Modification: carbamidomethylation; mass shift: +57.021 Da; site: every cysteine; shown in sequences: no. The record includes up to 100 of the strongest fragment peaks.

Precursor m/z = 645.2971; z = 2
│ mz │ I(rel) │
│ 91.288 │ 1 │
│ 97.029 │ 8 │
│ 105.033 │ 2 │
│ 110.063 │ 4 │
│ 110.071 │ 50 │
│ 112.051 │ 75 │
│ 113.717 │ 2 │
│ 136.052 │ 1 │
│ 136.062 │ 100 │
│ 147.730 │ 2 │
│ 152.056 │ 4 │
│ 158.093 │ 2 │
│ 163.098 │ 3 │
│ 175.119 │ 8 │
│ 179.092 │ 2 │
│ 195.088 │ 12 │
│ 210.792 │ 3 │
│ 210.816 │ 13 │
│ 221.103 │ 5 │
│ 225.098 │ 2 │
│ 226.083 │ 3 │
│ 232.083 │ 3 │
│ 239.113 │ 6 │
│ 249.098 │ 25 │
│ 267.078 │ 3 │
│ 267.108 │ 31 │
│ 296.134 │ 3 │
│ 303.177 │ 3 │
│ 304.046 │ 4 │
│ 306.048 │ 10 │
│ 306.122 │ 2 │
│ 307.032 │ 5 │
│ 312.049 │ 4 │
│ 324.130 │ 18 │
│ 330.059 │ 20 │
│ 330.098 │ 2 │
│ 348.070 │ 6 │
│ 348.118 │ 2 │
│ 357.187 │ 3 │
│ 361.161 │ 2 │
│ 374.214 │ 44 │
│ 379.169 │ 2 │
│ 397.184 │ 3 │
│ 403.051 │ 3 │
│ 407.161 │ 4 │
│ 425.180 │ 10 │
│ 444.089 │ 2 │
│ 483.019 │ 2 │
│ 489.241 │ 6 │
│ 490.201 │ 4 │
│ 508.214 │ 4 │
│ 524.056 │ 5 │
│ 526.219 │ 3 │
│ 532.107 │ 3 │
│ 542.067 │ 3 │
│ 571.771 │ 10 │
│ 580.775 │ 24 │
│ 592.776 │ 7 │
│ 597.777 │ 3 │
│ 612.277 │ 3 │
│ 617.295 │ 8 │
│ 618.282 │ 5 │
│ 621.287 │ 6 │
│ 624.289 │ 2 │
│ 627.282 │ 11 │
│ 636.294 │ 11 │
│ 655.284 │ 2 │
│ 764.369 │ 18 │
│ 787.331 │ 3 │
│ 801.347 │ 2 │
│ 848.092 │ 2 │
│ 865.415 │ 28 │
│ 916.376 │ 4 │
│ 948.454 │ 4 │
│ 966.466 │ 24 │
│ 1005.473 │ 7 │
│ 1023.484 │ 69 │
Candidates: {"GTHETKDQSMR": "fairly confident"}
Modifications: none | Formula: C50H84N18O20S | Monoisotopic mass: 1288.5830 Da | Mass error: -2.6 ppm | Protein match: Chorein N-terminal domain-containing protein (TGME49_248510, S8ERY5) | Species: Toxoplasma gondii | Measured neutral mass: 1288.580 Da
Fragment ions: immonium H 110.071, y1-NH3 158.093, y1 175.119, b3 296.134, a4 397.184, b4-H2O 407.161, b4 425.180, b5-H2O 508.214, b5 526.219, parent-H2O²⁺ 636.294, y6 764.369, y7 865.415

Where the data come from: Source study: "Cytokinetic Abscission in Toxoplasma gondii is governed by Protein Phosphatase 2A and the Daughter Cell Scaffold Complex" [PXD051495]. Sample from Toxoplasma gondii. The digesting enzyme was trypsin. MS instrument: Q Exactive HF.